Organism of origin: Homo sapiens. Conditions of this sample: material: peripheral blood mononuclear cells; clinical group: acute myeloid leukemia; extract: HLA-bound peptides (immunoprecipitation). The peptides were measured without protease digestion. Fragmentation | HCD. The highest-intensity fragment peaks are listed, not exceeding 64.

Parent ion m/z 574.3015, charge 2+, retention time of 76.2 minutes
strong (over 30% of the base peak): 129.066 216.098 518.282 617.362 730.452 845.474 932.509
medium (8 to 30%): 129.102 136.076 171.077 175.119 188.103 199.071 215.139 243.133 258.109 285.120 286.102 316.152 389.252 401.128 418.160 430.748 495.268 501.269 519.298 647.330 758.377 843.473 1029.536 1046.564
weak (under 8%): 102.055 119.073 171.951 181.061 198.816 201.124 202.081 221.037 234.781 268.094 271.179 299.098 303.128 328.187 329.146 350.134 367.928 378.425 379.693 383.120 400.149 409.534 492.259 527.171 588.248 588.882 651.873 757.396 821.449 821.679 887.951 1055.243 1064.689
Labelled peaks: [(102.055, "imm. E"), (175.119, "y1"), (188.103, "a2"), (199.071, "b2-NH3"), (202.081, "internal NS"), (215.139, "internal TL"), (216.098, "b2"), (271.179, "y2-NH3"), (285.120, "b3-H2O"), (286.102, "b3-NH3"), (303.128, "b3"), (316.152, "internal SDI"), (328.187, "internal DIV"), (389.252, "y3"), (400.149, "b4-H2O"), (401.128, "b4-NH3"), (418.160, "b4"), (501.269, "y4-NH3"), (617.362, "y5"), (730.452, "y6"), (845.474, "y7"), (932.509, "y8"), (1029.536, "y9-NH3"), (1046.564, "y9")]
Likeliest peptide: TNSDIVETLR - 99%
Mods: none
Molecular formula: C47H82N14O19
Calculated mass: 1146.5881 Da
Precursor error: +0.3 ppm
Intensity explained: 60%
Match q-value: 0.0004
From protein: Myocyte-specific enhancer factor 2C (MEF2C, Q06413)
Residues: 80-89
Neutral mass: 1146.588 Da